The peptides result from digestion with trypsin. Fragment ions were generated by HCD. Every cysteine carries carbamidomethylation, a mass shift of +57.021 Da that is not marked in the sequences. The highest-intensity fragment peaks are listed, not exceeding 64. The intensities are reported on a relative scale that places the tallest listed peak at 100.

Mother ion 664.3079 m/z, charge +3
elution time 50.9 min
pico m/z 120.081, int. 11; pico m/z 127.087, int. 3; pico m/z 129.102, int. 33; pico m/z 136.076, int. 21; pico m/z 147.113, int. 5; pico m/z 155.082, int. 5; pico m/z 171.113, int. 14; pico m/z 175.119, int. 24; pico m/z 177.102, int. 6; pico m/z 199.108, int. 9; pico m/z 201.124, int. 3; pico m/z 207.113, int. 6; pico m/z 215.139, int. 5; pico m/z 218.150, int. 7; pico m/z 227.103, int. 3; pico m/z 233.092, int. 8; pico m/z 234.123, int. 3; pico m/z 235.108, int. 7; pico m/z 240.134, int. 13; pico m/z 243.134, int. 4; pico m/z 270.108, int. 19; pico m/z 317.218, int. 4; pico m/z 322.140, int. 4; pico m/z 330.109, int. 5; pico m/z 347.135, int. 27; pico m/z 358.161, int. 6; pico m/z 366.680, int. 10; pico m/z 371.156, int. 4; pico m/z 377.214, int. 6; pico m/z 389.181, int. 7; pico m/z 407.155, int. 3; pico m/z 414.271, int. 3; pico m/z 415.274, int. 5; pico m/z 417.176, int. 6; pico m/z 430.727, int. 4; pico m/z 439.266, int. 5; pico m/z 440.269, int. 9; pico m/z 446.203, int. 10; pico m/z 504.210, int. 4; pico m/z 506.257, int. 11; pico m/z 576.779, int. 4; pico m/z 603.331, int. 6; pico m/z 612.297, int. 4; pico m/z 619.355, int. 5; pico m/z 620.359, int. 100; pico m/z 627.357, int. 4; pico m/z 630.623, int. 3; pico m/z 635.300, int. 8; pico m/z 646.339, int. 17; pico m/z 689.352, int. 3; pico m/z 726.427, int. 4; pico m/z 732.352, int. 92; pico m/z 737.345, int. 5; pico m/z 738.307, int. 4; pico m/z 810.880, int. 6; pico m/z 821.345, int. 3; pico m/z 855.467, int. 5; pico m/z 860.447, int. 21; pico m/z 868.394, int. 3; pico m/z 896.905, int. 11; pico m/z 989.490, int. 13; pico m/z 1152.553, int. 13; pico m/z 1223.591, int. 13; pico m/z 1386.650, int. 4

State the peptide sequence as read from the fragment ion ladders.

From precursor m/z 664.3079 and charge 3+, the neutral mass comes to 1989.902 Da.

The y series is read from the C-terminus and starts from water plus a proton (19.018):
y1 175.119: +156.101 = R
y3 377.214: +202.095 = tentatively A + M, or T + T, order unknown
y4 506.257: +129.043 = E
y5 635.300: +129.043 = E
y6 732.352: +97.052 = P
y7 860.447: +128.095 = K
y8 989.490: +129.043 = a mass that would fit E
y9 1152.553: +163.063 = Y
y10 1223.591: +71.038 = A
y11 1386.650: +163.059 = Y
Intact peptide (MH+) less the final y ion: 604.26 = an unresolved gap

b series, read from the N-terminus, beginning at a proton (1.007):
b2 199.108: +198.101 = tentatively P + T, order unknown
b4 371.156: +172.048 = tentatively D + G, order unknown

The complement of y 1386.650 lies 234.11 from b 371.156: tentatively A + Y, or F + S, or H + P, order unknown

These steps get as far as [198.101][172.048][234.11]YAY[129.043]KPEE[202.095]R, leaving the gaps open.

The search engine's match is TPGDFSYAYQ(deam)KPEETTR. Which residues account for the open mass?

TP weighs 198.100, for the gap of 198.101.
GD weighs 172.048, for the gap of 172.048.
FS weighs 234.100, for the gap of 234.11.
Q(deam) weighs 129.043, for the gap of 129.043.
TT weighs 202.095, for the gap of 202.095.
The peptide's calculated mass is 1989.896 Da.

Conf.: 99%
Assigned peaks: 732.352 [y6], 175.119 [y1], 860.447 [y7], 136.076 [immonium Y], 270.108 [int(PGD)], 171.113 [a2], 989.490 [y8], 1152.553 [y9], 1223.591 [y10], 120.081 [immonium F], 506.257 [y4], 896.905 [y15²⁺], 366.680 [y6²⁺], 199.108 [b2], 635.300 [y5], 235.108 [int(FS)], 810.880 [y13²⁺], 417.176 [int(PGDF)], 207.113 [int(FS-CO)], 377.214 [y3], 737.345 [y12²⁺], 155.082 [int(PG)], 504.210 [int(PGDFS)], 430.727 [y7²⁺], 322.140 [int(SYA)], 371.156 [b4], 612.297 [y10²⁺], 1386.650 [y11], 576.779 [y9²⁺], 127.087 [int(PG-CO)], 821.345 [b8-H2O], 868.394 [y14²⁺], 227.103 [int(PE)], 407.155 [int(GDFS)], 630.623 [y16³⁺]